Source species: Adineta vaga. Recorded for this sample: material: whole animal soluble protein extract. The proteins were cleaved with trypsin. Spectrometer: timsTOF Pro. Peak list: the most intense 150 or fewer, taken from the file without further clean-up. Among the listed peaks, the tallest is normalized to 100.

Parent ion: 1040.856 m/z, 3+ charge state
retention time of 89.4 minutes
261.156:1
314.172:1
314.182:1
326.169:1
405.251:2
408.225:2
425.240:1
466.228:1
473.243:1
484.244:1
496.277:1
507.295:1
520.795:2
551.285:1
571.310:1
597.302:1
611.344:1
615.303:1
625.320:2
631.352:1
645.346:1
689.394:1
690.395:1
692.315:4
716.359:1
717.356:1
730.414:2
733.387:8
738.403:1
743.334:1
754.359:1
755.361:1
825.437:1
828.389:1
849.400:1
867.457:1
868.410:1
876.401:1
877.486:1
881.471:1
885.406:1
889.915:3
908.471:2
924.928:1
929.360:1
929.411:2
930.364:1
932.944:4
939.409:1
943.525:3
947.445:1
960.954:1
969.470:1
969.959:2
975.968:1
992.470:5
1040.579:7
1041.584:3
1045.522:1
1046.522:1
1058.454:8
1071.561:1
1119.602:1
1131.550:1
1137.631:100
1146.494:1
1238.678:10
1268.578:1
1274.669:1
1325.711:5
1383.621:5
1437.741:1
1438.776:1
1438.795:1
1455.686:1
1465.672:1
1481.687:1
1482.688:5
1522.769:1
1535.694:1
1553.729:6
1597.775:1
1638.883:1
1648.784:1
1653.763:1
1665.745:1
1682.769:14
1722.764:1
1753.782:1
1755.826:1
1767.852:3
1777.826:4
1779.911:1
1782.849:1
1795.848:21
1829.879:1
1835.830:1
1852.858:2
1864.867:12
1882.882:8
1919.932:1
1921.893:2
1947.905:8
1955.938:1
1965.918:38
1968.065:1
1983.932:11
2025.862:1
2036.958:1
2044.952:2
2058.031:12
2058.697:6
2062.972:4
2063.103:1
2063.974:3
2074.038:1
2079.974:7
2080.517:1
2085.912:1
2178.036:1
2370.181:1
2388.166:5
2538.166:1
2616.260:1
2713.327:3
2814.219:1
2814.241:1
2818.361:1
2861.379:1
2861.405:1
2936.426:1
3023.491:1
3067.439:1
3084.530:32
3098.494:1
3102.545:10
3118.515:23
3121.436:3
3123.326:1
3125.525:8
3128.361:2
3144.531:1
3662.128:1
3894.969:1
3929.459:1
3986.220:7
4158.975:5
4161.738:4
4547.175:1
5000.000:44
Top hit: KAGNENEWEPIDVAELSTPPPLPEVFNK
Probability correct: 0.99
PTMs: none
Calculated monoisotopic mass: 3119.5451 Da
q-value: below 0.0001
Protein match: Ubiquitin-like domain-containing protein (BJG266_LOCUS2760, A0A813P2M6)
Protein positions: 84-111
Observed mass: 3119.546 Da
Identified fragments: 261.156 is y2, 408.225 is y3, 507.295 is y4, 733.387 is y6, 943.525 is y8, 520.795 is y9++, 1137.631 is y10, 1238.678 is y11, 1325.711 is y12, 1438.795 is y13, 1638.883 is y15, 2063.103 is y19, 743.334 is b7, 929.411 is b8, 1058.454 is b9, 1383.621 is b12, 692.315 is b12++, 1482.688 is b13, 1553.729 is b14, 1682.769 is b15, 1795.848 is b16, 1882.882 is b17, 1983.932 is b18, 992.470 is b18++, 2178.036 is b20, 2388.166 is b22, 2713.327 is b25, 716.359 is y6-NH3, 1465.672 is b13-NH3, 1665.745 is b15-NH3, 1777.826 is b16-H2O, 889.915 is b16-NH3++, 1864.867 is b17-H2O, 932.944 is b17-H2O++, 1965.918 is b18-H2O, 2062.972 is b19-H2O, 2370.181 is b22-H2O, 1767.852 is a16, 1955.938 is a18, 314.172 is AEL internal, 326.169 is PID internal, 405.251 is PPPL internal, 425.240 is PIDV internal, 473.243 is PEVF internal, 496.277 is PIDVA internal, 625.320 is PIDVAE internal, 717.356 is y6-NH3 13C, 2063.974 is b19-H2O 13C